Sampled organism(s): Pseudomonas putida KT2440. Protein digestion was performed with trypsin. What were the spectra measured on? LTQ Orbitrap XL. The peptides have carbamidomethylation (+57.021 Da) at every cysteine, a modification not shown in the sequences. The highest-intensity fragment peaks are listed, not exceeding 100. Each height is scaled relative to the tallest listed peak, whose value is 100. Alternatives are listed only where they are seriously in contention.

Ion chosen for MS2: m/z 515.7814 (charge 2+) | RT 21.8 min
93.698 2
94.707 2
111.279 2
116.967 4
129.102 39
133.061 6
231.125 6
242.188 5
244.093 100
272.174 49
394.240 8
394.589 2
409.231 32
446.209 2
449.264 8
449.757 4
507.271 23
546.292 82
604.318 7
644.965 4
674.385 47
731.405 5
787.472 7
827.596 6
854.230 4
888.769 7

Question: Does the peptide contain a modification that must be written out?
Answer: None.

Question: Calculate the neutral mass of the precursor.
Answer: 1029.548 Da, calculated as (m/z − 1.00728) × 2.

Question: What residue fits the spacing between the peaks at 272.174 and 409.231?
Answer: Subtraction gives 137.057, which matches the residue mass of histidine (H) (137.059).

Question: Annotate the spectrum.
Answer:
mz,ion
272.174,y2+ +PR
409.231,y3+ +H
546.292,y4+ +H
674.385,y5+ +K
787.472,y6+ +I
394.240,y6++
244.093,b2+ +DQ
449.757,y7-NH3++
604.318,b5-H2O+
507.271,precursor-NH3++
242.188,internal IK

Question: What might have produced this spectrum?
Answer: DQIKHHPR
Estimated probability: 99%
Runners-up: none close

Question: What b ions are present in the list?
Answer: b2.